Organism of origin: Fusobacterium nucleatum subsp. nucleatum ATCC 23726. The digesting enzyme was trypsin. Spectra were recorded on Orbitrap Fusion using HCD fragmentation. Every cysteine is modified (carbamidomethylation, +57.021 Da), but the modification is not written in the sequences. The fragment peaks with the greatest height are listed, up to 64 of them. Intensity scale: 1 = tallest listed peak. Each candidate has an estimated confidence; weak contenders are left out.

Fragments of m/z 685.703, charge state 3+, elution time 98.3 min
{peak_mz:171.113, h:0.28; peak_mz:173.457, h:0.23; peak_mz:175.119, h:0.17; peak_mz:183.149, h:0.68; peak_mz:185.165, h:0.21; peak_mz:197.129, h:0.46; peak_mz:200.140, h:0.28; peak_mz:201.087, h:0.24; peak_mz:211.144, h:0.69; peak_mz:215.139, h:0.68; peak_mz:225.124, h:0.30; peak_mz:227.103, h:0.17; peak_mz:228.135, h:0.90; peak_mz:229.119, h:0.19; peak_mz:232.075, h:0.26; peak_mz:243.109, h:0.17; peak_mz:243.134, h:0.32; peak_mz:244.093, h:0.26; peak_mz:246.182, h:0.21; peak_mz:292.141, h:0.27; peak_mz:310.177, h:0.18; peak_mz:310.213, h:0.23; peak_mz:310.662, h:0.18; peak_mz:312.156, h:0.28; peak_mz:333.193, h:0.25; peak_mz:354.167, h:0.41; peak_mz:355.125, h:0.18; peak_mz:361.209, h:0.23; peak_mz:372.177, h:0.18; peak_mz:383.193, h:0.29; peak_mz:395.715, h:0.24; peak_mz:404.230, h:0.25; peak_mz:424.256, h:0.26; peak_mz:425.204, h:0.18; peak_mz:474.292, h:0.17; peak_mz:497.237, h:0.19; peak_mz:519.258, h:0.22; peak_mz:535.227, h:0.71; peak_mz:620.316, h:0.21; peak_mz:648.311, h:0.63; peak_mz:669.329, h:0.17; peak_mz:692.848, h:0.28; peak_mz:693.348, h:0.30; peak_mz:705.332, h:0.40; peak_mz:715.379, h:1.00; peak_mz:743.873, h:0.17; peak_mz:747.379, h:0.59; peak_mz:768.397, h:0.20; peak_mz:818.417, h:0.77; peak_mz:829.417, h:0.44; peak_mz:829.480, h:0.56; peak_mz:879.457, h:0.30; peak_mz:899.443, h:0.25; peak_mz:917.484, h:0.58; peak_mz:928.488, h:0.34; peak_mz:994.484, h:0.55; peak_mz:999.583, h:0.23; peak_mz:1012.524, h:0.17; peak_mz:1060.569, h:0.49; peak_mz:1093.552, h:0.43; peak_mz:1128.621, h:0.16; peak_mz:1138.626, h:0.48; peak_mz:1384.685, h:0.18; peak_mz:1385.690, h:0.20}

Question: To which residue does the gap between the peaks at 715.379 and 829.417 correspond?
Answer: The interval measures 114.038 and matches asparagine (N), residue mass 114.043.

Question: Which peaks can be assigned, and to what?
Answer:
b2: 171.113
int. PGH: 292.141
int. IVP: 310.213
int. PVN(deam): 312.156
y2: 333.193
int. PVN(deam)A: 383.193
y3: 404.230
int. PLVN: 424.256
y4: 519.258
int. PGHNE: 535.227
int. PGHNEI: 648.311
b7: 705.332
y6: 715.379
b8: 818.417
y7: 829.417
b9: 917.484
y8: 928.488
y10: 1138.626

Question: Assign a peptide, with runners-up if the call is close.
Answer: {"VAPGHNEIVPLVNPVN(deam)AWK": "99%"}

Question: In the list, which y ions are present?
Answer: y2, y3, y4, y6, y7, y8 and y10.

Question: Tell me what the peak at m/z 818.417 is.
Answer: m/z 818.417 is b8: the first 8 residues (VAPGHNEI), charge 1+.

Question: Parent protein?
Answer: Nickel transporter (HMPREF0397_1681, D5REP6), residues 153 to 171.

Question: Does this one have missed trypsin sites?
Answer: None were missed.